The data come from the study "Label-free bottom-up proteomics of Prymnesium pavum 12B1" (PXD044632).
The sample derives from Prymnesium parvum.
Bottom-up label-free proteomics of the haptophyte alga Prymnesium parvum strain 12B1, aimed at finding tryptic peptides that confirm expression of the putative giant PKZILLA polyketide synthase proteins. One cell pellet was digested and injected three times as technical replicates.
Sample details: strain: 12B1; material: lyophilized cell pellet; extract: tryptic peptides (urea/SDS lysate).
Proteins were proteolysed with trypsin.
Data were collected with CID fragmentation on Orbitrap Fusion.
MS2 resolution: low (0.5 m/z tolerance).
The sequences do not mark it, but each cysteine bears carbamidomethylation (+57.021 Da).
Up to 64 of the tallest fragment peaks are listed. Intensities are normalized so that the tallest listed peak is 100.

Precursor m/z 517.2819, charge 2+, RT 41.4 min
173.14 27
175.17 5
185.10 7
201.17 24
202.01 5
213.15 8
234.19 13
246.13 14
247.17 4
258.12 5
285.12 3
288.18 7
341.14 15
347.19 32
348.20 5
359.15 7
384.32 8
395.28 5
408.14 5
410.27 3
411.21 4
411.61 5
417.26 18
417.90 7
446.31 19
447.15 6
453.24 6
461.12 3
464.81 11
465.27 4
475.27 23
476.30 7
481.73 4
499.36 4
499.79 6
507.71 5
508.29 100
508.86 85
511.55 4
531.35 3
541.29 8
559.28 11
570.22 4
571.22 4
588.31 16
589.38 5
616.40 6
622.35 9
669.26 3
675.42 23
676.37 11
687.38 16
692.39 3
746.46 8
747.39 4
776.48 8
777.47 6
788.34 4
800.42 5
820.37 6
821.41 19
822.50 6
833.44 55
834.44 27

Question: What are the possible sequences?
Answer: SLSASLQTAR
Estimated probability: 0.99

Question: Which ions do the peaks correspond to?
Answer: y1 +R (175.17), y2 +A (246.13), y3 +T (347.19), y4 +Q (475.27), y5 +L (588.31), y6 +S (675.42), y7 +A (746.46), y8 +S (833.44), y8(2+) (417.26), b2 +SL (201.17), b3 +S (288.18), b4 +A (359.15), b5 +S (446.31), b6 +L (559.28), b7 +Q (687.38), b8 +T (788.34), y9-18(2+) (464.81), b4-18 (341.14), b6-18 (541.29), a2 (173.14), a6 (531.35), precursor-18(2+) (508.29), b5 M+1 (447.15), y4 M+1 (476.30), y5 M+1 (589.38), y6 M+1 (676.37), y7 M+1 (747.39), y8 M+1 (834.44)

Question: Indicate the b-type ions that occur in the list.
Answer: b2, b3, b4, b5, b6, b7 and b8.

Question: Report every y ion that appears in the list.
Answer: y1, y2, y3, y4, y5, y6, y7 and y8.

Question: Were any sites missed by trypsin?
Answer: No site was missed.